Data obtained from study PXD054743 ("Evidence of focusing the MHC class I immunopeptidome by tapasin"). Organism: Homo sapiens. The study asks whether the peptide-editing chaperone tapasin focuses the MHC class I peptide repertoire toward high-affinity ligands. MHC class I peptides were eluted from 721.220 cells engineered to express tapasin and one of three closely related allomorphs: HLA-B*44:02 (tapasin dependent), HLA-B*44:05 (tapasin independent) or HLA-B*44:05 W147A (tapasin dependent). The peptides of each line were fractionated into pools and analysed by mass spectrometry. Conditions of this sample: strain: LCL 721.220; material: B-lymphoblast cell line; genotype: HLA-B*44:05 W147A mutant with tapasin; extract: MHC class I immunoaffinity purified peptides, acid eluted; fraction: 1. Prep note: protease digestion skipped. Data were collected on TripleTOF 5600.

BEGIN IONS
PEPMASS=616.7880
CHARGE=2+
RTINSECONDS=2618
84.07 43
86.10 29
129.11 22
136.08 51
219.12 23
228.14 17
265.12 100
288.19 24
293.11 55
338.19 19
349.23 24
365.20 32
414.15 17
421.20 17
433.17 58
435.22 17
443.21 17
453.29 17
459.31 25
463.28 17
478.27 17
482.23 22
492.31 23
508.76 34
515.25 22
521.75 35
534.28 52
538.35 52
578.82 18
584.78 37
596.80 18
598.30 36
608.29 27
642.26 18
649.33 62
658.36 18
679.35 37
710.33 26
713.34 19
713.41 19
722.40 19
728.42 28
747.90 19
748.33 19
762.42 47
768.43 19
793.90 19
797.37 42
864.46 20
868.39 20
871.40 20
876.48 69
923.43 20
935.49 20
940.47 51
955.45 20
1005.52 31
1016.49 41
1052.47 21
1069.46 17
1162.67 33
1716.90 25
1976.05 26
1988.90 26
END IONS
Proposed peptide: YENLDIM[Oxidation]RY
Confidence in the match: very strong
PTMs: oxidation on M7 | Theoretical neutral mass: 1231.5543 Da | Explained intensity: 27% | Bonds covered: 4 of 8 | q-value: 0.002 | Residues the ladder does not order: Y1-E2, N3-L4, I6-M7, R8-Y9
Peak identities: 338.19 -> y2, 598.30 -> y4, 713.34 -> y5, 940.47 -> y7, 293.11 -> b2, 762.42 -> y6-CH4SO, 923.43 -> y7-NH3, 1005.52 -> y8-CH4SO, 1052.47 -> y8-NH3, 265.12 -> a2, 608.29 -> p-NH3++, 86.10 -> imm(L/I), 136.08 -> imm(Y)